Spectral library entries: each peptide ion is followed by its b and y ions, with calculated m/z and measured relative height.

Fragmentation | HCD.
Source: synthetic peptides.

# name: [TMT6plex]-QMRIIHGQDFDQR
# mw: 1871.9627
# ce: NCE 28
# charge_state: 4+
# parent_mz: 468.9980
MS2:
(120.081,0.15) immonium F
(175.119,0.11) y1
(283.140,0.03) y4²⁺
(303.178,1.00) y2
(323.189,0.05) b3²⁺
(336.871,0.23) b6³⁺
(355.878,0.10) b7³⁺
(358.229,0.01) b1
(379.731,0.03) b4²⁺
(398.564,0.33) b8³⁺
(418.204,0.25) y3
(433.194,0.01) y7²⁺
(436.273,0.34) b5²⁺
(436.906,0.81) b9³⁺
(485.929,0.05) b10³⁺
(501.723,0.02) y8²⁺
(504.802,0.72) b6²⁺
(524.271,0.83) b11³⁺
(533.313,0.36) b7²⁺
(565.273,0.24) y4
(597.342,0.12) b8²⁺
(654.856,0.27) b9²⁺
(680.300,0.35) y5
(728.390,0.02) b10²⁺
(785.904,0.01) b11²⁺
(808.358,0.03) y6
(865.380,0.03) y7
(871.539,0.02) b5

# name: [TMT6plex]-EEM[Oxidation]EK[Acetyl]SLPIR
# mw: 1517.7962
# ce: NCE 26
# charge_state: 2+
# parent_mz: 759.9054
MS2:
(175.119,1.00) y1
(359.213,0.65) b1
(385.256,0.66) y3
(467.723,0.12) b5²⁺
(488.255,0.63) b2
(498.340,0.20) y4
(585.372,0.15) y5
(635.291,0.06) b3
(672.850,0.03) b9²⁺
(755.477,0.46) y6
(764.333,0.26) b4
(884.520,0.10) y7
(934.439,0.09) b5
(1021.471,0.13) b6
(1134.555,0.32) b7
(1160.598,0.12) y9
(1344.692,0.09) b9

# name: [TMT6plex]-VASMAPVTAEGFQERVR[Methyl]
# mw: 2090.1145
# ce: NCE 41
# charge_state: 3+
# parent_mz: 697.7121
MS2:
(189.135,0.52) y1
(222.656,0.14) y3²⁺
(287.177,0.02) y4²⁺
(288.203,0.09) y2
(329.239,0.29) b1
(351.206,0.07) y5²⁺
(400.276,0.20) b2
(424.741,0.04) y6²⁺
(444.304,0.06) y3
(453.251,0.30) y7²⁺
(487.308,0.49) b3
(517.773,0.02) y8²⁺
(553.291,0.03) y9²⁺
(573.347,0.02) y4
(603.815,0.04) y10²⁺
(618.348,0.58) b4
(653.349,0.02) y11²⁺
(689.385,1.00) b5
(701.405,0.02) y5
(701.875,0.11) y12²⁺
(737.394,0.04) y13²⁺
(786.438,0.02) b6
(802.914,0.02) y14²⁺
(846.430,0.04) y15²⁺
(848.474,0.02) y6
(881.949,0.05) y16²⁺
(885.507,0.05) b7
(902.467,0.01) b15²⁺
(905.495,0.05) y7
(986.554,0.02) b8
(1034.538,0.02) y8
(1105.575,0.02) y9
(1186.634,0.02) b10
(1206.623,0.03) y10
(1305.691,0.01) y11
(1402.744,0.03) y12

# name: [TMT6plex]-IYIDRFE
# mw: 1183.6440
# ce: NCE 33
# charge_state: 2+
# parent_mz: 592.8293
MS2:
(295.129,0.29) y2
(343.254,0.43) b1
(445.768,1.00) b5²⁺
(451.230,0.71) y3
(506.318,0.29) b2
(519.303,0.29) b6²⁺
(619.402,0.29) b3
(734.429,0.71) b4
(842.404,0.57) y6

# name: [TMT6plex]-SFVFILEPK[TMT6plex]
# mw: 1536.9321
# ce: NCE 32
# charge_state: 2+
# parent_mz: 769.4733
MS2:
(317.202,0.13) b1
(376.276,0.06) y1
(464.271,0.21) b2
(473.328,1.00) y2
(563.339,0.33) b3
(602.371,0.20) y3
(710.407,0.35) b4
(715.455,0.27) y4
(823.492,0.34) b5
(828.539,0.14) y5
(936.576,0.23) b6
(975.608,0.23) y6
(1065.618,0.42) b7
(1074.676,0.07) y7
(1221.745,0.04) y8

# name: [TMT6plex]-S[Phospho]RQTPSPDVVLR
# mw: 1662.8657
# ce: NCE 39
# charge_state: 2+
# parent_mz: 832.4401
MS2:
(175.119,1.00) y1
(288.203,0.13) y2
(387.271,0.10) y3
(397.169,0.13) b1
(486.340,1.00) y4
(601.367,0.03) y5
(698.420,0.11) y6
(785.452,0.04) y7
(882.504,0.34) y8
(983.552,0.12) y9
(1111.611,0.08) y10

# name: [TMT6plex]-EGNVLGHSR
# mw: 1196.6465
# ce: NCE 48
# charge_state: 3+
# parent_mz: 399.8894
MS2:
(175.119,0.34) y1
(200.109,0.08) y3²⁺
(228.619,0.02) y4²⁺
(262.151,0.27) y2
(359.213,0.57) b1
(399.210,0.07) y3
(416.234,0.76) b2
(456.231,0.37) y4
(530.277,1.00) b3
(569.315,0.08) y5
(629.346,0.03) b4

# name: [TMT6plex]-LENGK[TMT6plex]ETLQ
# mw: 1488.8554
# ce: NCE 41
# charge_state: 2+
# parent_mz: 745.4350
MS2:
(147.076,0.19) y1
(260.160,0.07) y2
(343.254,0.73) b1
(472.297,0.78) b2
(500.813,0.26) b5²⁺
(565.335,0.91) b6²⁺
(586.340,0.40) b3
(615.858,1.00) b7²⁺
(643.361,0.26) b4
(672.400,0.37) b8²⁺
(847.509,0.15) y5
(904.530,0.26) y6
(1018.573,0.28) y7
(1147.616,0.29) y8

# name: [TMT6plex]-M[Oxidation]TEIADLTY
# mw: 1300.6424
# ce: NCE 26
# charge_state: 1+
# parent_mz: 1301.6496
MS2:
(377.206,0.12) b1
(478.253,0.07) b2
(607.296,0.31) b3
(720.380,0.43) b4
(791.417,0.35) b5
(906.444,1.00) b6
(1019.528,0.60) b7
(1120.576,0.43) b8

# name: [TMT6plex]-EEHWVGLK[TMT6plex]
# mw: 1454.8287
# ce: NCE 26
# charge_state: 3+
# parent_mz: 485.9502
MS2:
(313.161,0.16) b3²⁺
(359.213,0.02) b1
(376.276,0.15) y1
(406.200,0.72) b4²⁺
(416.268,0.03) y5²⁺
(455.735,0.27) b5²⁺
(484.245,0.15) b6²⁺
(488.255,0.08) b2
(489.360,0.10) y2
(540.787,0.02) b7²⁺
(546.381,1.00) y3
(625.314,0.75) b3
(645.450,0.41) y4
(811.394,0.03) b4
(831.529,0.04) y5